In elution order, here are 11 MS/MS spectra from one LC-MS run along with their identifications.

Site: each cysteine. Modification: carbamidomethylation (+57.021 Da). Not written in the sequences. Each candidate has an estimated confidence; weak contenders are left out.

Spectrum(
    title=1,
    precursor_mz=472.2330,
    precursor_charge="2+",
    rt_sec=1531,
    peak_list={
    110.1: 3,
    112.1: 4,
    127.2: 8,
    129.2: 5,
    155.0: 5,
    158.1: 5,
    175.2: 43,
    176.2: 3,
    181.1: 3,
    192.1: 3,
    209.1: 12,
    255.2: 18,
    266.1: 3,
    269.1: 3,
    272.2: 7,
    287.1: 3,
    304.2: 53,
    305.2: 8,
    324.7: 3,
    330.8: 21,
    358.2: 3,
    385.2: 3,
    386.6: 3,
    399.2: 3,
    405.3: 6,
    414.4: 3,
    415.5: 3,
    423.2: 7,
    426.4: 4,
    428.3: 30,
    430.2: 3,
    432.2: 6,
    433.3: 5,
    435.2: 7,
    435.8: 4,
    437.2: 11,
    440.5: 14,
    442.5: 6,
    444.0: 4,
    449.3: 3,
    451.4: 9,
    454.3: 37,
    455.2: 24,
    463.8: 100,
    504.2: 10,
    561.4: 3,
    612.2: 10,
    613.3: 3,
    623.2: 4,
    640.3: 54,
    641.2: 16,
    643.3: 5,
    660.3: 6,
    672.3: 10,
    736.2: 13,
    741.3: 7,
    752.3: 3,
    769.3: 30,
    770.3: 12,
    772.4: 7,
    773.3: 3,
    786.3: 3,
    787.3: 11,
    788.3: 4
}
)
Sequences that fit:
- GPERAEER (confidence 99%)
PTMs: none | Error: -0.5 ppm | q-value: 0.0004 | Precursor neutral mass: 942.451 Da
Peak annotations:
m/z 127.2: a(2)
m/z 155.0: b(2)
m/z 158.1: y(1)-NH3
m/z 175.2: y(1)
m/z 266.1: b(3)-H2O
m/z 287.1: y(2)-NH3
m/z 304.2: y(2)
m/z 330.8: y(5)++
m/z 423.2: b(4)-NH3
m/z 504.2: y(4)
m/z 612.2: a(6)
m/z 623.2: b(6)-NH3
m/z 640.3: b(6)
m/z 641.2: b(6) iso1
m/z 660.3: y(5)
m/z 752.3: b(7)-NH3
m/z 769.3: b(7)
m/z 770.3: b(7) iso1
m/z 772.4: y(6)-NH3
m/z 773.3: y(6)-NH3 iso1

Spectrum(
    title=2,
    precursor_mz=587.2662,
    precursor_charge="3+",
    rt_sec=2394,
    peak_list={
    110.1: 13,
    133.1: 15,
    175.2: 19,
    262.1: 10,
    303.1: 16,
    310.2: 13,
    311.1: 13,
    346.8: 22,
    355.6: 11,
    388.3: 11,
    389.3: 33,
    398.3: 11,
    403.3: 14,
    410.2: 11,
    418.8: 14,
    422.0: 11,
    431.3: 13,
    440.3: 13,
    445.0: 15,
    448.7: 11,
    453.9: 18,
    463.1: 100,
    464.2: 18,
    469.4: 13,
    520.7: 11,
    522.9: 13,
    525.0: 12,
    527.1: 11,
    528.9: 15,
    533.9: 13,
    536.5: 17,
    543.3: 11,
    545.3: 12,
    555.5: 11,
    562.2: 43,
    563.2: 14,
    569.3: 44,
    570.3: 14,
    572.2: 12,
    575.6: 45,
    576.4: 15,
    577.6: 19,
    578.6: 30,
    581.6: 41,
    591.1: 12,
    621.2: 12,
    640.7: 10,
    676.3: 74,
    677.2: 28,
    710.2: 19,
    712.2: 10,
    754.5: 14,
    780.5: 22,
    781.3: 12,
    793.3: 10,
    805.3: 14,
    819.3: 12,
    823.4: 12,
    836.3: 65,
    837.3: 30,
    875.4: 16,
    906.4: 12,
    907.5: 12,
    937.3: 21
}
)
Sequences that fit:
- EAHKEDITCNVCQR (confidence 99%)
PTMs: only the fixed ones | Error: -0.6 ppm | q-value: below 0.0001 | Precursor neutral mass: 1758.777 Da
Peak annotations:
m/z 110.1: Imm-H
m/z 175.2: y(1)
m/z 303.1: y(2)
m/z 310.2: a(3)
m/z 355.6: b(6)++
m/z 403.3: b(7)-H2O++
m/z 418.8: y(6)++
m/z 463.1: y(3)
m/z 464.2: y(3) iso1
m/z 562.2: y(4)
m/z 563.2: y(4) iso1
m/z 581.6: prec-H2O+++
m/z 676.3: y(5)
m/z 677.2: y(5) iso1
m/z 710.2: b(6)
m/z 712.2: y(11)++
m/z 780.5: y(12)++
m/z 793.3: b(13)++
m/z 805.3: b(7)-H2O
m/z 819.3: y(6)-NH3
m/z 823.4: b(7)
m/z 836.3: y(6)
m/z 837.3: y(6) iso1
m/z 906.4: b(8)-H2O
m/z 937.3: y(7)

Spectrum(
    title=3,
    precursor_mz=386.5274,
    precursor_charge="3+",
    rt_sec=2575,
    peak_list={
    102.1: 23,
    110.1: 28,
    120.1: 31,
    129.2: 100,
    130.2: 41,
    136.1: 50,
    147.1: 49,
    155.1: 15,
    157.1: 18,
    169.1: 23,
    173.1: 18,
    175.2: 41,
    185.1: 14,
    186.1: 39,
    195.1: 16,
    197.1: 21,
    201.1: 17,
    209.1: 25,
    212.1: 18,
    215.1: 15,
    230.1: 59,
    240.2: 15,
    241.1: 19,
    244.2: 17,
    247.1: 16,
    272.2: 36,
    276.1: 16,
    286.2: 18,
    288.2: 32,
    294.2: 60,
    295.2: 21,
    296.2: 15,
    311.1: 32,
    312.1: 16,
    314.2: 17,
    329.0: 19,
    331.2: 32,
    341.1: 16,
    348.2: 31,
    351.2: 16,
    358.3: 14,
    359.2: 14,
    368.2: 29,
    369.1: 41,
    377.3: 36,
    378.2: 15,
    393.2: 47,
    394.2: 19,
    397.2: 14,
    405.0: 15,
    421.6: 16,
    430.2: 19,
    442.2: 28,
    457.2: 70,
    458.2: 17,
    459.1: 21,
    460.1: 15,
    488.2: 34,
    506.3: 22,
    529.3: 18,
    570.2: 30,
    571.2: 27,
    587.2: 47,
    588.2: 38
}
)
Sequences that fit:
- KMAQELYM(ox)K (confidence 99%)
PTMs: oxidation on M8 | Error: -1.5 ppm | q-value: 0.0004 | Precursor neutral mass: 1156.560 Da
Peak annotations:
m/z 136.1: Imm-Y
m/z 147.1: y(1)
m/z 230.1: b(4)++
m/z 294.2: y(2)
m/z 314.2: b(3)-NH3
m/z 331.2: b(3)
m/z 351.2: b(6)++
m/z 457.2: y(3)
m/z 458.2: y(3) iso1
m/z 459.1: b(4)
m/z 506.3: b(8)++ or y(8)-H2O++
m/z 570.2: y(4) or b(5)-H2O

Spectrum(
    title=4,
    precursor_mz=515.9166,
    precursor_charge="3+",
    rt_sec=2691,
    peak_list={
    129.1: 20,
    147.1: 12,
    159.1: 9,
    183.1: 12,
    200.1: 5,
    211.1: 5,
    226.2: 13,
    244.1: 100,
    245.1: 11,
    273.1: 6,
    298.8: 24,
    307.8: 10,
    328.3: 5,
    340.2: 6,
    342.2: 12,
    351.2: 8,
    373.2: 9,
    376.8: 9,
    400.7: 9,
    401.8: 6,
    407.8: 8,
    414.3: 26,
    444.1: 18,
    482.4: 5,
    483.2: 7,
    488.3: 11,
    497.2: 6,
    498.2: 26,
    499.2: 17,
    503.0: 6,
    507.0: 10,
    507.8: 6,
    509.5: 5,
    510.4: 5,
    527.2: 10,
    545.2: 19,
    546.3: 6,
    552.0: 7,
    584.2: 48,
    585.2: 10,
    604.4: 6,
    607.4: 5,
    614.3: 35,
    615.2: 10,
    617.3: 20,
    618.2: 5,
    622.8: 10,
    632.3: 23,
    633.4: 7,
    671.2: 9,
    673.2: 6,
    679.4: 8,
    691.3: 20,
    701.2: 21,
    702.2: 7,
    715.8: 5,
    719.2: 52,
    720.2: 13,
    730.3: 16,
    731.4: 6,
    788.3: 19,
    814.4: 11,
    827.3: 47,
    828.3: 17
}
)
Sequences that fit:
- RSEATSSPLEEDPK (confidence 99%)
PTMs: none | Error: -2.5 ppm | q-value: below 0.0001 | Precursor neutral mass: 1544.728 Da
Peak annotations:
m/z 129.1: a(1) or y(1)-H2O
m/z 147.1: y(1)
m/z 226.2: y(2)-H2O or b(2)-H2O
m/z 244.1: y(2) or b(2)
m/z 273.1: b(5)++
m/z 351.2: b(7)-H2O++
m/z 373.2: b(3)
m/z 414.3: y(7)++
m/z 444.1: b(4)
m/z 488.3: y(4)
m/z 527.2: b(5)-H2O
m/z 545.2: b(5)
m/z 546.3: b(5) iso1
m/z 552.0: y(10)++
m/z 614.3: b(6)-H2O
m/z 617.3: y(5)
m/z 618.2: y(5) iso1
m/z 632.3: b(6)
m/z 633.4: b(6) iso1
m/z 691.3: b(13)-H2O++ or a(7)
m/z 719.2: b(7)
m/z 720.2: b(7) iso1
m/z 730.3: y(6)
m/z 731.4: y(6) iso1
m/z 827.3: y(7)
m/z 828.3: y(7) iso1

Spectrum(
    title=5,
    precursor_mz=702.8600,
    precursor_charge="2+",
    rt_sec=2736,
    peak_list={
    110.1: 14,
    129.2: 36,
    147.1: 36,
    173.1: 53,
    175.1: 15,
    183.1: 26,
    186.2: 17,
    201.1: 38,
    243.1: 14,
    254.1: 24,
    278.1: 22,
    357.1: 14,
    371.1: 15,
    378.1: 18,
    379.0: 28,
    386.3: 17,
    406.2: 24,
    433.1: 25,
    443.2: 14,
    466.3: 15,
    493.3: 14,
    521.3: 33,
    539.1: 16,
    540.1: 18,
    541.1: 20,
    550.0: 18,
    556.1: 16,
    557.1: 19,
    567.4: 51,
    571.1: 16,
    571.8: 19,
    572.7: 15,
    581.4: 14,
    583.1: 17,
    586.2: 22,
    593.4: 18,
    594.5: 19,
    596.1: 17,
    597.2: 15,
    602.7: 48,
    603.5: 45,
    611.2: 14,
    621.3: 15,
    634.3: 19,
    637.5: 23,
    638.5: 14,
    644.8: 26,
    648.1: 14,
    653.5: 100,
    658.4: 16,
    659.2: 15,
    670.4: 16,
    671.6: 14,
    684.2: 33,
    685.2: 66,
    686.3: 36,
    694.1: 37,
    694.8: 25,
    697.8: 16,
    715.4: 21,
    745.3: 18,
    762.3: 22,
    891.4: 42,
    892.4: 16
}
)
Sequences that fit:
- VTANQEQIDKMK (confidence 99%)
PTMs: none | Error: -1.7 ppm | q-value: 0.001 | Precursor neutral mass: 1403.705 Da
Peak annotations:
m/z 147.1: y(1)
m/z 173.1: a(2)
m/z 183.1: b(2)-H2O
m/z 201.1: b(2)
m/z 254.1: b(3)-H2O
m/z 278.1: y(2)
m/z 386.3: b(4)
m/z 406.2: y(3)
m/z 521.3: y(4)
m/z 567.4: y(9)++
m/z 602.7: y(10)++
m/z 634.3: y(5)
m/z 653.5: y(11)++
m/z 694.1: prec-H2O++
m/z 745.3: y(6)-NH3
m/z 762.3: y(6)
m/z 891.4: y(7)
m/z 892.4: y(7) iso1

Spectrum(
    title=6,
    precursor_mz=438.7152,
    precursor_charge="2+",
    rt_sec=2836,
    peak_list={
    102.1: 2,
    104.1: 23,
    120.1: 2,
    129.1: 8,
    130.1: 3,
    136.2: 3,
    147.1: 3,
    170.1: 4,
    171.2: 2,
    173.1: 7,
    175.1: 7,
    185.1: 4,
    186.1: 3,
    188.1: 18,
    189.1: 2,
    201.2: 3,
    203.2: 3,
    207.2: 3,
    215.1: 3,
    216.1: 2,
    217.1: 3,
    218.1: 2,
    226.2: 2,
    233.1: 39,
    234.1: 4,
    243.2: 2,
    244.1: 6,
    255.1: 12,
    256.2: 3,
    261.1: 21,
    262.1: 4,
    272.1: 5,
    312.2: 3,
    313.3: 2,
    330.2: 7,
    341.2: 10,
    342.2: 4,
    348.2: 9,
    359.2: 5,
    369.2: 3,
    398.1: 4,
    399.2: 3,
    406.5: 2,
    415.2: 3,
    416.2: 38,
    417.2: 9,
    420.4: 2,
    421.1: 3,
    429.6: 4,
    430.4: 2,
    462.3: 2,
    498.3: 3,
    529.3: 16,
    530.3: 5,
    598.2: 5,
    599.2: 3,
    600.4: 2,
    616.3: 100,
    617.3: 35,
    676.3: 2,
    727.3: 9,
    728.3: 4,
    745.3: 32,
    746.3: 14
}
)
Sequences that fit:
- MESLGSPR (confidence 99%)
PTMs: none | Error: -1.4 ppm | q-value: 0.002 | Precursor neutral mass: 875.416 Da
Peak annotations:
m/z 175.1: y(1)
m/z 233.1: a(2)
m/z 243.2: b(2)-H2O
m/z 255.1: y(2)-NH3
m/z 261.1: b(2)
m/z 272.1: y(2)
m/z 330.2: b(3)-H2O
m/z 341.2: y(3)-H2O
m/z 348.2: b(3)
m/z 359.2: y(3)
m/z 398.1: y(4)-H2O
m/z 416.2: y(4)
m/z 417.2: y(4) iso1
m/z 529.3: y(5)
m/z 530.3: y(5) iso1
m/z 598.2: y(6)-H2O
m/z 616.3: y(6)
m/z 617.3: y(6) iso1
m/z 727.3: y(7)-H2O
m/z 745.3: y(7)
m/z 746.3: y(7) iso1

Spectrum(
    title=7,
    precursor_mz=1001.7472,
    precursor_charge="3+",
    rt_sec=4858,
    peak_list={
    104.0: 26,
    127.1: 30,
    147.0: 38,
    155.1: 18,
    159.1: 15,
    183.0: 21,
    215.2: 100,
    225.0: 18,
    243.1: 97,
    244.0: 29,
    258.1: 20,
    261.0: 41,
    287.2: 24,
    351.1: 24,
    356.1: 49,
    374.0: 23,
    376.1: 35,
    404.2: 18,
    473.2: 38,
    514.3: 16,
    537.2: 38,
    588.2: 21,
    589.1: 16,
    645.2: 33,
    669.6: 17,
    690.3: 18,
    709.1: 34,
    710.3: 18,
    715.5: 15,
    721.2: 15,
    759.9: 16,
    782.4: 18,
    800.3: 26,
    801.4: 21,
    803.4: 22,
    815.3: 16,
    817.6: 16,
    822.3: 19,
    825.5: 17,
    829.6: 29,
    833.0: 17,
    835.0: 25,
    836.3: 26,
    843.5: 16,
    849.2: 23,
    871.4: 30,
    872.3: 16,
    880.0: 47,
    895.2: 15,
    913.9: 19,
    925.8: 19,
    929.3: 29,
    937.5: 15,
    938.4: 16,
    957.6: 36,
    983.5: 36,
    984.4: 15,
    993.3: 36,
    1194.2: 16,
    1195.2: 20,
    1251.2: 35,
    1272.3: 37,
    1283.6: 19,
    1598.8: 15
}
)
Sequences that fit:
- ELMEDSAGEGATQFHDYEGGGIGDGEGM(ox)K (confidence 90%)
PTMs: oxidation on M28 | Error: +0.5 ppm | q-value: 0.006 | Precursor neutral mass: 3002.220 Da
Peak annotations:
m/z 104.0: Imm-M
m/z 147.0: y(1)
m/z 215.2: a(2)
m/z 225.0: b(2)-H2O
m/z 243.1: b(2)
m/z 351.1: y(3)
m/z 356.1: b(3)-H2O
m/z 374.0: b(3)
m/z 537.2: y(5)
m/z 709.1: y(7)
m/z 710.3: y(7) iso1
m/z 815.3: b(8)-H2O
m/z 822.3: y(8)
m/z 957.6: y(18)++
m/z 993.3: y(11)
m/z 1251.2: y(25)++

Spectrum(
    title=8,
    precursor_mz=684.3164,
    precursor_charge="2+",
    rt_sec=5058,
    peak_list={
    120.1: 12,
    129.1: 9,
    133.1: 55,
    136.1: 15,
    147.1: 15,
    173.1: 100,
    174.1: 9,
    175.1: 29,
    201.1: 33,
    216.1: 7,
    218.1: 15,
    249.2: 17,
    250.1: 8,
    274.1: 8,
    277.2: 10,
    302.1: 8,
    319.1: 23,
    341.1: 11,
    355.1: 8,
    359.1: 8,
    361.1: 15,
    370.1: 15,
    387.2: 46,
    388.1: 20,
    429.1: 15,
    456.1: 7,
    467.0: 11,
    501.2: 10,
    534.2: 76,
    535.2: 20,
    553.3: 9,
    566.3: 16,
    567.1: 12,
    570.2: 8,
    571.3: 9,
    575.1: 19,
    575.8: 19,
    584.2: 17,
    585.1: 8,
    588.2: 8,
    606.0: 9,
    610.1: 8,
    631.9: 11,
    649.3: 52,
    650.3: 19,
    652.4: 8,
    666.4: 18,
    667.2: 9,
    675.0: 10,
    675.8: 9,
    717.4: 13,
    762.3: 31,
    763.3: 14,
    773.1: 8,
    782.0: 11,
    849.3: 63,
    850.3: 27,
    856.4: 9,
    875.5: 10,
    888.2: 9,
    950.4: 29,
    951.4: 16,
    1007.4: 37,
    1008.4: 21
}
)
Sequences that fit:
- SLCGTSLDFPDR (confidence 99%)
PTMs: only the fixed ones | Error: -0.3 ppm | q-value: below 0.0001 | Precursor neutral mass: 1366.618 Da
Peak annotations:
m/z 120.1: Imm-F
m/z 173.1: a(2)
m/z 175.1: y(1)
m/z 201.1: b(2)
m/z 361.1: b(3)
m/z 370.1: y(3)-NH3
m/z 387.2: y(3)
m/z 501.2: b(5)-H2O
m/z 534.2: y(4)
m/z 535.2: y(4) iso1
m/z 584.2: y(10)++
m/z 588.2: b(6)-H2O
m/z 649.3: y(5)
m/z 650.3: y(5) iso1
m/z 762.3: y(6)
m/z 763.3: y(6) iso1
m/z 849.3: y(7)
m/z 850.3: y(7) iso1
m/z 950.4: y(8)
m/z 951.4: y(8) iso1
m/z 1007.4: y(9)
m/z 1008.4: y(9) iso1

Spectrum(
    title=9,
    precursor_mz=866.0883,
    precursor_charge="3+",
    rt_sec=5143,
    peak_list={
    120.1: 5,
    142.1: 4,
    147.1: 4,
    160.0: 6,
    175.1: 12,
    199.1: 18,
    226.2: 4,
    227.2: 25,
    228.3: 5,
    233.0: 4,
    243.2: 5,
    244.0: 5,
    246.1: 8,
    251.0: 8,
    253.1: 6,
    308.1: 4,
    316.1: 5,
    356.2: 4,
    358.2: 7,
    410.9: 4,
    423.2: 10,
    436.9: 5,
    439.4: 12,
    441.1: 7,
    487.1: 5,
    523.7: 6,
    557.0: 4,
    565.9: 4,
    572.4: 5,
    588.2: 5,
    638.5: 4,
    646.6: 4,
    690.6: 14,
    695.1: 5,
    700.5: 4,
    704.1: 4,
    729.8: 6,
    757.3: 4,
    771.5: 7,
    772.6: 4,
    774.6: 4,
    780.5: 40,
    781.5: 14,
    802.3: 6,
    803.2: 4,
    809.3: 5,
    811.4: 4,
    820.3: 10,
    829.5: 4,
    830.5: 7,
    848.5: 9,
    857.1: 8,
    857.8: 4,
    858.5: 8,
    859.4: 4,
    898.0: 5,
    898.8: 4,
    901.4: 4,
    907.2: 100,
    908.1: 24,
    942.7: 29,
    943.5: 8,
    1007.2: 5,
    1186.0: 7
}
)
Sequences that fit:
- ILLEDEAPGVPGETEPEPGYRGDR (confidence 99%)
PTMs: none | Error: -0.8 ppm | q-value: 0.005 | Precursor neutral mass: 2595.243 Da
Peak annotations:
m/z 175.1: y(1)
m/z 199.1: a(2)
m/z 227.2: b(2)
m/z 780.5: y(14)++
m/z 820.3: y(7)
m/z 858.5: y(16)++
m/z 907.2: y(17)++
m/z 942.7: y(18)++
m/z 1007.2: y(19)++

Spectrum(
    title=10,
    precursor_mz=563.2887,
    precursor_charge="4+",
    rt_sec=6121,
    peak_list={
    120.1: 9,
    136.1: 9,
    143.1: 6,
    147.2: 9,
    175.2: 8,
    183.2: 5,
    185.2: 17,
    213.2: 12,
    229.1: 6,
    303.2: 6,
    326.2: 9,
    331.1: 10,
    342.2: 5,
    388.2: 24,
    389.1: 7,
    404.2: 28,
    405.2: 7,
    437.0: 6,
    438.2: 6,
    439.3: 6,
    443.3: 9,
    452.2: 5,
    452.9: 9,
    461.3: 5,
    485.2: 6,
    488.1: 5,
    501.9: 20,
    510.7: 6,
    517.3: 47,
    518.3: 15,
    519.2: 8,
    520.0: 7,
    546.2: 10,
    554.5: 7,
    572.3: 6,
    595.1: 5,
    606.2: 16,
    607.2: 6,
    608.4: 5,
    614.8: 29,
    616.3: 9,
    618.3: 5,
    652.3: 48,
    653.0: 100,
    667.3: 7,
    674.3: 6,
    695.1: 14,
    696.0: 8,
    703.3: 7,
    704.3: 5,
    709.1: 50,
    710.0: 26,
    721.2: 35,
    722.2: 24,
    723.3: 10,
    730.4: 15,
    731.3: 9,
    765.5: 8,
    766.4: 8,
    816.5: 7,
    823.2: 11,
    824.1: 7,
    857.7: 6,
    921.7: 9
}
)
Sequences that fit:
- SAGRLPPSHVWDLLDSMGPSK (confidence 99%)
PTMs: none | Error: -0.3 ppm | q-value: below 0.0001 | Precursor neutral mass: 2249.126 Da
Peak annotations:
m/z 147.2: y(1)
m/z 331.1: y(3)
m/z 388.2: y(4)
m/z 389.1: y(4) iso1
m/z 452.2: b(9)++
m/z 485.2: b(5)
m/z 501.9: b(10)++
m/z 606.2: y(6)
m/z 607.2: y(6) iso1
m/z 652.3: b(12)++
m/z 674.3: y(12)++
m/z 703.3: y(7)-H2O
m/z 709.1: b(13)++
m/z 721.2: y(7)
m/z 765.5: b(14)++
m/z 823.2: b(15)++

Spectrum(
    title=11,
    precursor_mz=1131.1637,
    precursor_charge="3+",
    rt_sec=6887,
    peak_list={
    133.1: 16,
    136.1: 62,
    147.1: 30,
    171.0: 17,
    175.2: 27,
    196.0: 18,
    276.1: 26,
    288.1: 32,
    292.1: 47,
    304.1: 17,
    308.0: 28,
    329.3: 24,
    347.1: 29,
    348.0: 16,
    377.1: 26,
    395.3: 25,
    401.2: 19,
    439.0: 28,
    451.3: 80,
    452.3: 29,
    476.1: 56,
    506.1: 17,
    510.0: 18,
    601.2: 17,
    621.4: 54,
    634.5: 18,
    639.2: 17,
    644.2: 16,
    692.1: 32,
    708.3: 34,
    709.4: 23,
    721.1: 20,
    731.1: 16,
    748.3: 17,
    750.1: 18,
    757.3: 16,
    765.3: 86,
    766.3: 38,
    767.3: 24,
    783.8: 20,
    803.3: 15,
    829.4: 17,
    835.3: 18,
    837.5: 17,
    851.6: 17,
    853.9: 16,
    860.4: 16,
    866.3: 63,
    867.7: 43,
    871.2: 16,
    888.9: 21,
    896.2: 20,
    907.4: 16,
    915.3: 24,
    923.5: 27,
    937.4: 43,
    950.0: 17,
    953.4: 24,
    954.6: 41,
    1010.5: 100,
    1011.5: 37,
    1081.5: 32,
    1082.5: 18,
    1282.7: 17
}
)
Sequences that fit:
- FCSVSEESNDLLYQYCDAEAGSTGSGIYLR (confidence 90%)
PTMs: only the fixed ones | Error: +1.1 ppm | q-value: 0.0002 | Precursor neutral mass: 3390.469 Da
Peak annotations:
m/z 136.1: Imm-Y
m/z 175.2: y(1)
m/z 288.1: y(2)
m/z 308.0: b(2)
m/z 377.1: b(3)-H2O
m/z 451.3: y(3)
m/z 452.3: y(3) iso1
m/z 476.1: b(4)-H2O
m/z 621.4: y(5)
m/z 692.1: b(6)-H2O
m/z 708.3: y(6)
m/z 765.3: y(7)
m/z 766.3: y(7) iso1
m/z 860.4: y(16)++
m/z 866.3: y(8)
m/z 915.3: y(17)-H2O++
m/z 953.4: y(9)
m/z 1010.5: y(10)
m/z 1011.5: y(10) iso1
m/z 1081.5: y(11)
m/z 1082.5: y(11) iso1

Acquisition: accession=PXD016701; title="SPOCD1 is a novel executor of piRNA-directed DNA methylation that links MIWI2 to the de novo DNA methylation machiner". Species: Mus musculus. Recorded for this sample: material: foetal testis; time: embryonic day 16.5; genotype: Spocd1 HA-tagged (Spocd1HA/+); treatment: benzonase; extract: anti-HA immunoprecipitation. The proteins were cleaved with trypsin. Fragmentation: HCD; instrument: Orbitrap Fusion Lumos. Fragment m/z values are accurate only to about 0.5.